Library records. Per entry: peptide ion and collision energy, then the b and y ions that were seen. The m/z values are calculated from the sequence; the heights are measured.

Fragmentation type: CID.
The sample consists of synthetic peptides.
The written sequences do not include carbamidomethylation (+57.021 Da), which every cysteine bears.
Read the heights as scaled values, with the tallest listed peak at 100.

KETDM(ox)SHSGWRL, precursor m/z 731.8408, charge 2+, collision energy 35
258.14	3	b2
288.20	7	y2
354.65	4	b6++
359.19	6	b3
423.18	4	b7++
466.69	4	b8++
474.22	34	b4
495.23	6	y8++
531.30	15	y4
552.75	11	y9++
588.24	3	b10++
603.27	18	y10++
618.34	48	y5
621.25	6	b5
666.29	100	b11++
667.79	55	y11++
708.29	15	b6
755.39	11	y6
842.43	11	y7
845.35	10	b7
932.38	6	b8
989.46	42	y8
1104.49	6	y9
1175.48	3	b10
1205.54	17	y10
1334.58	10	y11

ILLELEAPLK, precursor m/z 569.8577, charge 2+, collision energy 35
227.18	28	b2
340.26	11	b3
357.25	19	y3
400.23	6	y7++
428.29	19	y4
456.77	70	y8++
469.30	23	b4
513.32	100	y9++
557.33	15	y5
670.41	21	y6
711.43	13	b6
782.47	9	b7
799.46	21	y7
879.52	2	b8
912.54	62	y8
1025.62	2	y9

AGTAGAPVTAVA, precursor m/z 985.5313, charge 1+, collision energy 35
429.21	2	b6
526.26	1	b7
557.33	52	y6
625.33	16	b8
628.37	2	y7
685.39	2	y8
726.38	16	b9
756.43	5	y9
797.42	36	b10
857.47	4	y10
896.48	100	b11
914.49	1	y11

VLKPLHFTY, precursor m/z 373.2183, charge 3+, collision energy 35
182.08	35	y1
213.16	19	b2
283.13	4	y2
344.73	4	b6++
418.26	8	b7++
430.20	4	y3
453.25	54	y7++
468.79	82	b8++
509.79	100	y8++
777.39	7	y6

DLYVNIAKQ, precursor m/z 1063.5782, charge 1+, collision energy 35
346.21	9	y3
392.18	20	b3
459.29	9	y4
491.25	15	b4
573.34	24	y5
605.29	30	b5
672.40	19	y6
718.38	100	b6
789.41	77	b7
835.47	16	y7
917.51	19	b8
948.55	47	y8

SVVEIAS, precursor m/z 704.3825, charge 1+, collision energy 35
286.18	2	b3
415.22	18	b4
419.21	3	y4
518.28	5	y5
528.30	61	b5
599.34	100	b6
617.35	1	y6

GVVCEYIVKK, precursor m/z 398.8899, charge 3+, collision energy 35
157.10	6	b2
256.17	1	b3
390.24	4	y6++
470.25	12	y7++
519.79	100	y8++
524.78	1	b9++

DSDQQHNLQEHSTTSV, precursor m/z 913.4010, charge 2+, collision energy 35
306.17	2	y3
318.09	4	b3
407.21	2	y4
446.15	4	b4
469.70	3	b8++
494.25	3	y5
574.21	6	b5
626.80	5	y11++
631.30	53	y6
666.78	43	b11++
690.83	1	y12++
710.30	45	b12++
711.27	34	b6
754.86	20	y13++
760.35	47	y7
811.35	64	b14++
812.37	21	y14++
825.31	27	b7
854.86	69	b15++
855.89	100	y15++
888.41	23	y8
938.40	37	b8
1001.49	22	y9
1066.45	36	b9
1115.53	31	y10
1195.50	61	b10
1252.59	40	y11
1332.56	53	b11
1380.65	3	y12
1419.59	10	b12

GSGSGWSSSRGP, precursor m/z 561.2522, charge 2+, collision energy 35
173.09	5	y2
289.11	4	b4
329.19	7	y3
346.14	3	b5
388.69	4	y7++
416.23	17	y4
417.20	4	y8++
460.71	3	y9++
475.21	3	b10++
489.23	19	y10++
503.26	41	y5
532.22	16	b6
590.29	100	y6
619.25	5	b7
706.28	3	b8
776.37	25	y7
793.31	1	b9
833.39	24	y8
920.42	4	y9
949.41	22	b10
977.44	2	y10
1006.43	12	b11

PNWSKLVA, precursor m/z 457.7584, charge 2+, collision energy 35
189.12	10	y2
212.10	33	b2
215.65	1	y4++
302.21	3	y3
307.16	1	b5++
352.21	1	y6++
363.70	5	b6++
398.18	17	b3
413.23	100	b7++
430.30	9	y4
485.21	16	b4
517.33	21	y5
613.31	15	b5
703.41	50	y6
726.39	14	b6
817.46	11	y7
825.46	6	b7

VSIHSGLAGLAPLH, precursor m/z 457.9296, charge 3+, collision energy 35
156.08	5	y1
183.61	1	y3++
219.13	5	y4++
269.16	2	y2
275.67	12	y5++
304.18	21	y6++
339.70	22	y7++
347.70	5	b7++
366.21	49	y3
383.22	20	b8++
396.24	1	y8++
411.73	20	b9++
437.25	100	y4
468.27	36	y10++
503.79	21	b11++
524.28	1	b5
536.80	3	y11++
550.33	16	y5
552.31	3	b12++
593.34	10	y12++
607.36	43	y6
608.86	16	b13++
636.86	5	y13++
678.39	6	y7
694.39	18	b7
765.43	21	b8
822.45	19	b9
935.53	4	y10